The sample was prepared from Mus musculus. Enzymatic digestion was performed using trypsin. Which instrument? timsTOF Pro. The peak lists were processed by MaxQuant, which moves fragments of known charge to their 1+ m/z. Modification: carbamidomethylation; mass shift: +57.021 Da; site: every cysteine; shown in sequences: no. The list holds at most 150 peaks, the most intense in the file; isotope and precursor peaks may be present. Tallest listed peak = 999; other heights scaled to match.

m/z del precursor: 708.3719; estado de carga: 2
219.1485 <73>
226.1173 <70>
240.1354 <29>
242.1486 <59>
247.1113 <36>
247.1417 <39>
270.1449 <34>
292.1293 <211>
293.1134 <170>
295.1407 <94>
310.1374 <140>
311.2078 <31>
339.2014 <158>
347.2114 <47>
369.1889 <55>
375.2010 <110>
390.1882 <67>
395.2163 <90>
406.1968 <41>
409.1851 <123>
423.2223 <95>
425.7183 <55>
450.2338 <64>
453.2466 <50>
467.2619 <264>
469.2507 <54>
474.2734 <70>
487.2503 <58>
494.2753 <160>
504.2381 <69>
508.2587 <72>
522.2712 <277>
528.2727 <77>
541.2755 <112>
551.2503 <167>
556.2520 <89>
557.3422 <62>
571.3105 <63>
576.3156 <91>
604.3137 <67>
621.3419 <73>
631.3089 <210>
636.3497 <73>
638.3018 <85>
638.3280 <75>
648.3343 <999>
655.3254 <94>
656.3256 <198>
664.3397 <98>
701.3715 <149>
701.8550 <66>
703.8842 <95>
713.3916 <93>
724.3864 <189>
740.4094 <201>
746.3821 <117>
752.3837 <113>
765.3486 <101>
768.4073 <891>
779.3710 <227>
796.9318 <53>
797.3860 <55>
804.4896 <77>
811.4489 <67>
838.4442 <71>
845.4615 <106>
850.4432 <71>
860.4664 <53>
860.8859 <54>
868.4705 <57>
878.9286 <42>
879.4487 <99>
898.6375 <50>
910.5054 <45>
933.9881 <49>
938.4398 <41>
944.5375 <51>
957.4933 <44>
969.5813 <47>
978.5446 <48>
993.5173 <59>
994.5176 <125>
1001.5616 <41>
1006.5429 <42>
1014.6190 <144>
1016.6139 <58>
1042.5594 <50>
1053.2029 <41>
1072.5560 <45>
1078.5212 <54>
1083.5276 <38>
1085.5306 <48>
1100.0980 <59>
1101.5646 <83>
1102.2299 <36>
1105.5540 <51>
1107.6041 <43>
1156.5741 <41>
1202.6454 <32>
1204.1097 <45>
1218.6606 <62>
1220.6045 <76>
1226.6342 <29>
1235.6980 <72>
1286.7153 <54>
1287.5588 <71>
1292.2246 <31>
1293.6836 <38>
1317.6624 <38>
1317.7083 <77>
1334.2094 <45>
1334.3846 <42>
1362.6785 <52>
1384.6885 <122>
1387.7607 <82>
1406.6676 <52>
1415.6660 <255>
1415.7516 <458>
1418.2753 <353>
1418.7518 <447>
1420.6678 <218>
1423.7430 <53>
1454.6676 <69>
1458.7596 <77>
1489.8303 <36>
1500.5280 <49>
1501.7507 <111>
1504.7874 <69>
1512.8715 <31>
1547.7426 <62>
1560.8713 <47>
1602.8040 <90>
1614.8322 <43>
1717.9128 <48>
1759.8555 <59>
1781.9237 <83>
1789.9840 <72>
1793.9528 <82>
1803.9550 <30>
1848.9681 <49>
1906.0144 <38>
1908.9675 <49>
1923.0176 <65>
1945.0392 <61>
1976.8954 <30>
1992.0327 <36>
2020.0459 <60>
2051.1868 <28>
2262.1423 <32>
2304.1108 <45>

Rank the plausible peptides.
FVFFNIPQIQY (confidence 0.99)

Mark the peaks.
310.1374 (y2), 423.2223 (y3), 648.3343 (y5), 247.1417 (b2), 541.2755 (b4), 655.3254 (b5), 768.4073 (b6), 993.5173 (b8), 292.1293 (y2-H2O), 293.1134 (y2-NH3), 406.1968 (y3-NH3), 631.3089 (y5-NH3), 638.3018 (b5-NH3), 219.1485 (a2), 740.4094 (a6), 339.2014 (internal IPQ), 375.2010 (internal FNI), 409.1851 (internal FFN), 453.2466 (internal NIPQ), 467.2619 (internal PQIQ), 522.2712 (internal FFNI)

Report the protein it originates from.
Small ribosomal subunit protein mS25 (Mrps25, Q9D125), residues 47 to 57.